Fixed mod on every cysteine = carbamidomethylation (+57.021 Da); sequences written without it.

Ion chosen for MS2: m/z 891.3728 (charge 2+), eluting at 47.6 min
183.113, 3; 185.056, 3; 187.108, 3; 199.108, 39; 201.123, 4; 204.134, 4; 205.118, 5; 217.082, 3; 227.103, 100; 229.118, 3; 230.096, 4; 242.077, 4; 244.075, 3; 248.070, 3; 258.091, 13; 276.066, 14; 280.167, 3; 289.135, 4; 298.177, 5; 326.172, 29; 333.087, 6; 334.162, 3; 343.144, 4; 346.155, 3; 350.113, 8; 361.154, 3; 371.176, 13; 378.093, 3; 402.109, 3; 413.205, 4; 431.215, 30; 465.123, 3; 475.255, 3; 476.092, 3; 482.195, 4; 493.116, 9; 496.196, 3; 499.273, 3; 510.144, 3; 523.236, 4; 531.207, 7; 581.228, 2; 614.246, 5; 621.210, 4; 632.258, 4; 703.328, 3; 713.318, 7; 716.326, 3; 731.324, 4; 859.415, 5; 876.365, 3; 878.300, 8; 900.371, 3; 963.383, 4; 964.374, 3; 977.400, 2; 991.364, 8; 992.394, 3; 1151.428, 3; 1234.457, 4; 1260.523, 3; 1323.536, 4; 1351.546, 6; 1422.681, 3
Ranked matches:
* DCGCKPCICTVPEVS	99%
Chemical formula: C70H116N20O26S4 | Intensity explained: 43% | Bonds covered: 10 of 14 | Precursor neutral mass: 1780.731 Da | Order taken from the database: D1-C2, P6-C7, T10-V11, V14-S15
Explained peaks:
y(2): 205.118
y(3): 334.162
y(4): 431.215
b(2): 276.066
b(3): 333.087
b(4): 493.116
b(5): 621.210
b(7): 878.300
b(8)++: 496.196
b(9): 1151.428
b(11): 1351.546
y(2)-H2O: 187.108
y(4)-H2O: 413.205
y(12)-H2O++: 716.326
b(10)-H2O: 1234.457
a(2): 248.070
a(4): 465.123
a(11): 1323.536
TVP-H2O internal: 280.167
TVP internal: 298.177
VPE internal: 326.172
CTV-H2O internal: 343.144
GCK internal: 346.155
CTV internal: 361.154
PCI internal: 371.176
CGC internal: 378.093
KPCI internal: 499.273
PCIC internal: 531.207
PCICT internal: 632.258
PCICTV internal: 731.324

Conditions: Enzyme used for proteolysis: trypsin. Fragmentation: HCD; instrument: Q Exactive.